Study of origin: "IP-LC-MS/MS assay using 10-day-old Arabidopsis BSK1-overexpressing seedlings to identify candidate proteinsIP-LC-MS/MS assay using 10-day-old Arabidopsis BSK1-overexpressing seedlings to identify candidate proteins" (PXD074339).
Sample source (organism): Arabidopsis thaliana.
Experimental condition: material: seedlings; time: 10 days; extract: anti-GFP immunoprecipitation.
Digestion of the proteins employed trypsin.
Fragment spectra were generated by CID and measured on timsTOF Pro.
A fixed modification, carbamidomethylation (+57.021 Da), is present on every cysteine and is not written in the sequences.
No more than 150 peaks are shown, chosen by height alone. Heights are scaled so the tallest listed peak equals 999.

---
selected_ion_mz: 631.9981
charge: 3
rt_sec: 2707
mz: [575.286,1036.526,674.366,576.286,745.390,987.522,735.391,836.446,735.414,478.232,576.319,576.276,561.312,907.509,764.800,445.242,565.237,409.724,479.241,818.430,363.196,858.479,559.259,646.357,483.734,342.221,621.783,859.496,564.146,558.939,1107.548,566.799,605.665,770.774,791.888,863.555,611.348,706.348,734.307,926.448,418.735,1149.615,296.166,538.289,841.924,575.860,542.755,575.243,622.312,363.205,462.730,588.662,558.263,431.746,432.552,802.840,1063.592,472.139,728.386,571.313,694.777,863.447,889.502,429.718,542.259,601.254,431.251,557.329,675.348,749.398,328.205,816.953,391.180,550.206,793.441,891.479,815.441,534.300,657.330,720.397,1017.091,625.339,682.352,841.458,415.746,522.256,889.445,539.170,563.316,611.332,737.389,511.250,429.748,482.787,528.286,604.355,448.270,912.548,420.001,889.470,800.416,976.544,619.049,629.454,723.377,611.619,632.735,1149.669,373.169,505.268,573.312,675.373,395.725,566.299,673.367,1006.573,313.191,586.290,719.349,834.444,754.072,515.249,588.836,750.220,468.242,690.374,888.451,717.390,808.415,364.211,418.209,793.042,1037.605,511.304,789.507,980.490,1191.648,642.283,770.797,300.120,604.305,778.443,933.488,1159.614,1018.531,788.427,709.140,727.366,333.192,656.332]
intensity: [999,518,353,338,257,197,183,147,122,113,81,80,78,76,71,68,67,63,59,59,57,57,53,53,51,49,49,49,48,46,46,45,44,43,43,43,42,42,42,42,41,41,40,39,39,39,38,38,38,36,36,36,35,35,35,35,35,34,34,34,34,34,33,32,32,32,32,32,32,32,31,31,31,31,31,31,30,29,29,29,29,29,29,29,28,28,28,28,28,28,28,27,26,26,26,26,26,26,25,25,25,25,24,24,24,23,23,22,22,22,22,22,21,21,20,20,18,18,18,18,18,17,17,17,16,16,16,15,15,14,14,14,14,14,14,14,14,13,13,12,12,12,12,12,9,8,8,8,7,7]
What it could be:
* MGKFTGITAELAVPDSTR (99%)
Modifications: none
Monoisotopic mass: 1892.9666 Da
Precursor error: +3.1 ppm
Bond coverage: 10 of 17
Precursor neutral mass: 1892.972 Da
Residues whose order the peaks leave open: M1-G6, S16-R18
Interpreted peaks: y3 = 363.205; y3 isotope = 364.211; b8-H2O²⁺ = 409.724; y8²⁺ = 429.748; b9-H2O²⁺ = 445.242; y4 = 478.232; y5-NH3 = 558.263; b11-H2O²⁺ = 566.299; b11-NH3²⁺ = 566.799; y11-H2O²⁺ = 571.313; y5 = 575.286; y5 isotope = 576.286; b6-H2O = 604.305; b6 = 622.312; y6-NH3 = 657.330; y6 = 674.366; y6 isotope = 675.373; b7-H2O = 717.390; b7 = 735.391; y7 = 745.390; b8-H2O = 818.430; b8 = 836.446; y8-NH3 = 841.458; y8 = 858.479; b9-H2O = 889.470; y9 = 987.522; b10-H2O = 1018.531; b10 = 1036.526; b11 = 1149.615; y11 = 1159.614